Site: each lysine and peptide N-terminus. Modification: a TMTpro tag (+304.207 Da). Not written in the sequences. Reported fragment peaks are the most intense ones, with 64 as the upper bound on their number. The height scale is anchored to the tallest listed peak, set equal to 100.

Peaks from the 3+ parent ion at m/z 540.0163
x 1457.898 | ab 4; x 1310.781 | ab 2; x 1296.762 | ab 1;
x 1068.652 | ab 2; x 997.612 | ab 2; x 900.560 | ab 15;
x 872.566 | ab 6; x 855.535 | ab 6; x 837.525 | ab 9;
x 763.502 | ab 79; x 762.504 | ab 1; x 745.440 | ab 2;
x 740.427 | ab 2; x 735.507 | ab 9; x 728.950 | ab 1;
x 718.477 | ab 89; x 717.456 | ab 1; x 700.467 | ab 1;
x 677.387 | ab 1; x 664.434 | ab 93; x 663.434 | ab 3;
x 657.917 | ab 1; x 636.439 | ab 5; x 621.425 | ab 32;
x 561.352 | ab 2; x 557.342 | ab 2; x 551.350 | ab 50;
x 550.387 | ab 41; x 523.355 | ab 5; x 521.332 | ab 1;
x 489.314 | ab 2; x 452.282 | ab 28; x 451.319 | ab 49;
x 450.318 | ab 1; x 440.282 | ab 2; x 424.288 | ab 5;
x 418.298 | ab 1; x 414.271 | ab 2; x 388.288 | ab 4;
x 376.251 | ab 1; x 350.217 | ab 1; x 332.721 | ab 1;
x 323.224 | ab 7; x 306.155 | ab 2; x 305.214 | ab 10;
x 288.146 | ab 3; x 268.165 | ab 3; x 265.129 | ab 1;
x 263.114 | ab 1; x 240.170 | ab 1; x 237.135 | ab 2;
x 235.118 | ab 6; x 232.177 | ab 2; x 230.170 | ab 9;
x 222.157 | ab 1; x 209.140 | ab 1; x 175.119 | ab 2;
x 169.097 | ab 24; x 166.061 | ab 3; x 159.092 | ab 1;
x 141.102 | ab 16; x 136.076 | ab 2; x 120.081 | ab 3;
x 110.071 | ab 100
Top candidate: FVLVHPAVK, probability 99%
Modified residues: only the fixed ones
Molecular formula: C66[13C]14H130N14[15N]4O16
Calculated mass: 1617.0263 Da
Error: +0.5 ppm
Share of listed intensity explained: 90%
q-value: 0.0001
Protein match: Crooked neck-like protein 1 (Crnkl1, P63154)
Taxon: Mus musculus
Neutral mass: 1617.027 Da
Stretches of unproven order: none
Peak assignments: H immonium at 110.07, F immonium at 120.08, internal-PA-28 at 141.10, internal-PA at 169.10, internal-VH-28 at 209.14, internal-HP at 235.12, internal-VH at 237.14, internal-PAV at 268.17, cleaved tag at 305.21, internal-HPA at 306.16, internal-LVH at 350.22, a(1) at 424.29, y(1) at 451.32, b(1) at 452.28, a(2) at 523.36, y(2) at 550.39, b(2) at 551.35, y(3) at 621.43, a(3) at 636.44, b(3) at 664.43, y(4)-18 at 700.47, y(4) at 718.48, a(4) at 735.51, b(4) at 763.50, y(5) at 855.54, a(5) at 872.57, b(5) at 900.56, b(6) at 997.61, b(7) at 1068.65

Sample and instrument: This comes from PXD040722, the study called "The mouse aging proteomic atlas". The biological material was derived from Mus musculus. Sample details: strain: C57BL/6J; genotype: wild type; mixed in run: ages 6, 15, 24 and 30 months. The digest was prepared with trypsin. What were the spectra measured on? Orbitrap Fusion Lumos.